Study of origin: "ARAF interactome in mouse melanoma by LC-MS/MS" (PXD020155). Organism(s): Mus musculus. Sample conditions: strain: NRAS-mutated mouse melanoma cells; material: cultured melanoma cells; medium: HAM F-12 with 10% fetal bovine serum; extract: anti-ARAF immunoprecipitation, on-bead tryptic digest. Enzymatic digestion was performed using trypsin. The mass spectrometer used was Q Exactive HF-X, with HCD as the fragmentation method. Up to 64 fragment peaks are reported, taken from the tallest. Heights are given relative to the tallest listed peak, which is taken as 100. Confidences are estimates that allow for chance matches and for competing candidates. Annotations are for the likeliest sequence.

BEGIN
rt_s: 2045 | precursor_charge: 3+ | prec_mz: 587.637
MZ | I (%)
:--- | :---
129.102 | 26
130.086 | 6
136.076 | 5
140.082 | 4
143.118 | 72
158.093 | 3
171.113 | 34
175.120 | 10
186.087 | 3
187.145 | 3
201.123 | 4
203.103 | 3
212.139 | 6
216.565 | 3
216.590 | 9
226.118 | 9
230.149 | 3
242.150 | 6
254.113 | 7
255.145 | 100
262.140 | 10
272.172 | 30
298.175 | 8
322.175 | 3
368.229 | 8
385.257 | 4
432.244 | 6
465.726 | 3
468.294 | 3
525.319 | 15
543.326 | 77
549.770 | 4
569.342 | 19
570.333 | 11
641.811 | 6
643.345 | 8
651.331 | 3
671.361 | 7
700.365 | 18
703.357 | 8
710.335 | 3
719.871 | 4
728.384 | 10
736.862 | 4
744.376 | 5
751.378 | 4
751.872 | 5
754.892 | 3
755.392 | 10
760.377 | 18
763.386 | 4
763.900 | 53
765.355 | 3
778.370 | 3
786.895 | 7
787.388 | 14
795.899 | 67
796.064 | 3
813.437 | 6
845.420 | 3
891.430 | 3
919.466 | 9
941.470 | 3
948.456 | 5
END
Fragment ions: 262.140 = y2 | 432.244 = y4 | 643.345 = y6 | 322.175 = y6 2+ | 700.365 = y7 | 813.437 = y8 | 703.357 = y13 2+ | 795.899 = y15 2+ | 845.420 = y16 2+ | 171.113 = b2 | 242.150 = b3 | 760.377 = b7 | 948.456 = b9 | 129.102 = y1-H2O | 130.086 = y1-NH3 | 671.361 = y13-CH4SO 2+ | 751.378 = y14-H2O 2+ | 751.872 = y14-NH3 2+ | 763.900 = y15-CH4SO 2+ | 786.895 = y15-H2O 2+ | 787.388 = y15-NH3 2+ | 465.726 = b9-H2O 2+ | 143.118 = a2
ID: AVANTM(ox)RTSLGPNGLDK
ID confidence: secure, 99%
Modified residues: oxidation on M6 | Theoretical neutral mass: 1759.8887 Da | Explained intensity: 48% | Bond coverage: 10 of 16 | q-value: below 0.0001 | Source protein: T-complex protein 1 subunit epsilon (Cct5, P80316) | Location: 43-59 | Observed mass: 1759.889 Da | Order not fixed by the main ion series: T5-R7, T8-S9, P12-N13, G14-L15, D16-K17